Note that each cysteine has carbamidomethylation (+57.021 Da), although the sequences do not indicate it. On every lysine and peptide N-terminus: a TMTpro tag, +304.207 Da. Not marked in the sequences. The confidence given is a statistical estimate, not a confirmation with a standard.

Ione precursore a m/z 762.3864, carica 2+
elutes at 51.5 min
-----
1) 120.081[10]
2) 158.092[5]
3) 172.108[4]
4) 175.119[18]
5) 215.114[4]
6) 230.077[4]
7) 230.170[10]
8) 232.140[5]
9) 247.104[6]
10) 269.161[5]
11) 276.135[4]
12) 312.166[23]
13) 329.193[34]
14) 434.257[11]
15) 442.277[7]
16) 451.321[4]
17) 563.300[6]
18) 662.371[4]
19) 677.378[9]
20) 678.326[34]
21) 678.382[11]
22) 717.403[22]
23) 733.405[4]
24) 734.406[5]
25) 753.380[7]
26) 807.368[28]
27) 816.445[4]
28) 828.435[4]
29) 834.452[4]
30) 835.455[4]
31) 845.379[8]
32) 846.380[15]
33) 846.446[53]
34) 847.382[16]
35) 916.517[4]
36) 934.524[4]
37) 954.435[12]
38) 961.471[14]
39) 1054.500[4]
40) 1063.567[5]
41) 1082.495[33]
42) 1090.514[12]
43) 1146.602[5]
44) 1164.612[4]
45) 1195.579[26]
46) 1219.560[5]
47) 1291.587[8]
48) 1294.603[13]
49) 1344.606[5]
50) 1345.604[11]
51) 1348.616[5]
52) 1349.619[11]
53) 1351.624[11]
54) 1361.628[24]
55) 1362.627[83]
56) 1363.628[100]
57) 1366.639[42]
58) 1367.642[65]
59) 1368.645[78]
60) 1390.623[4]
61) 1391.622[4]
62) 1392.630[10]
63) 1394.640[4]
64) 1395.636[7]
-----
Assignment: EEDEFQIPGR, high, 99%
Mods: only the fixed ones | Formula: C60[13C]7H103N15[15N]2O23 | Calculated monoisotopic mass: 1522.7588 Da | Precursor mass error: -0.4 ppm | Backbone bonds with an ion: 9 of 9 | From protein: Spartin (Spart, Q8R1X6)
Identified fragments: y1 at 175.12; y2 at 232.14; y3 at 329.19; y4 at 442.28; y6 at 717.40; y7 at 846.45; y8 at 961.47; y9 at 1090.51; b1 at 434.26; b2 at 563.30; b3 at 678.33; b4 at 807.37; b5 at 954.44; b6 at 1082.50; b7 at 1195.58; y1-17 at 158.09; y2-17 at 215.11; y3-17 at 312.17; y7-18 at 828.44; a6 at 1054.50; parent-18^2 at 753.38; F immonium at 120.08

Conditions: This one is from Mus musculus. Recorded for this sample: extract: streptavidin-enriched biotinylated proteins; fraction: fraction 1. For digestion, trypsin was used. Fragmentation was done with HCD.